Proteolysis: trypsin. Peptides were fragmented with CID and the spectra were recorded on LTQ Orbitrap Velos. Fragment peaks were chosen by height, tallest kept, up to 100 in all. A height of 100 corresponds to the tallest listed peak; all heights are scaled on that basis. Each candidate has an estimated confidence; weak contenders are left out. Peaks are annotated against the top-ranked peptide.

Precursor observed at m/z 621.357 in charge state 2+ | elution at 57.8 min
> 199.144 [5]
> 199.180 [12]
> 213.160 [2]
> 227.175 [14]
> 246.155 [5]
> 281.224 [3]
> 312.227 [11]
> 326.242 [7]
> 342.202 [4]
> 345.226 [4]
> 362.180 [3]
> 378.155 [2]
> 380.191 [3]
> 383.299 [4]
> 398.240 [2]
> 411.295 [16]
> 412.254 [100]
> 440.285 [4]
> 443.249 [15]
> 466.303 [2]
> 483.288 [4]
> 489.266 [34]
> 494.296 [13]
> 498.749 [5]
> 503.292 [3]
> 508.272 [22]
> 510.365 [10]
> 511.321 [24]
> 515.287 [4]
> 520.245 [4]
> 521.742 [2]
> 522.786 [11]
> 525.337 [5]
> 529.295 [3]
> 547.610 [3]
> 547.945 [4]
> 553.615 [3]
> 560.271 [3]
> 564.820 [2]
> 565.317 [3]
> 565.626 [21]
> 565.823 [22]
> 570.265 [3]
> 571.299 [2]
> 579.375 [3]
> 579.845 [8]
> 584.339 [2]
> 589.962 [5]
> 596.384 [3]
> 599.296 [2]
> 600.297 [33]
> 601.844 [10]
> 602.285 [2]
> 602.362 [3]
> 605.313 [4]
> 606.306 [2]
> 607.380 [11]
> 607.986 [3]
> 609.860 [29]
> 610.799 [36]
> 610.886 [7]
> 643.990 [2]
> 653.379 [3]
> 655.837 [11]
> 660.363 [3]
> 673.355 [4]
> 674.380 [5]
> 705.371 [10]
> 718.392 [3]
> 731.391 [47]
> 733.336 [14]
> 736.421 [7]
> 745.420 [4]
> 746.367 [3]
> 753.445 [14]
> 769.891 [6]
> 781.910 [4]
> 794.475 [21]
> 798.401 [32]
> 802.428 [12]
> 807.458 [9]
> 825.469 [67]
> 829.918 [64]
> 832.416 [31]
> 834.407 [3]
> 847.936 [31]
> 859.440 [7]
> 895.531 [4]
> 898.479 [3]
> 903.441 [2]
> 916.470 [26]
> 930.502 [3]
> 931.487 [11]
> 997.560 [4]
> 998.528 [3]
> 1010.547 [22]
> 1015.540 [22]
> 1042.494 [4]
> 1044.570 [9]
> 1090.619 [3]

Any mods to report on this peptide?
No reportable modification.

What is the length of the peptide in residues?
The peptide is 12 residues long.

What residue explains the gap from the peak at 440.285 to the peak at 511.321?
A gap of 71.036 fits alanine (A), residue mass 71.037.

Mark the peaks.
a2	199.18
b2	227.18
b3	326.24
internal-LVNA	398.24
b4	440.29
y5	489.27
b5-NH3	494.30
y10++	508.27
b5	511.32
y11++	564.82
y6-H2O	600.30
b6-NH3	607.38
y7	731.39
b7-NH3	736.42
b7	753.45
y8	802.43
y9	916.47
y10	1015.54

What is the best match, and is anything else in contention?
LLVNAIEPTSGK
Estimated confidence: 0.99
Lower-ranked matches: -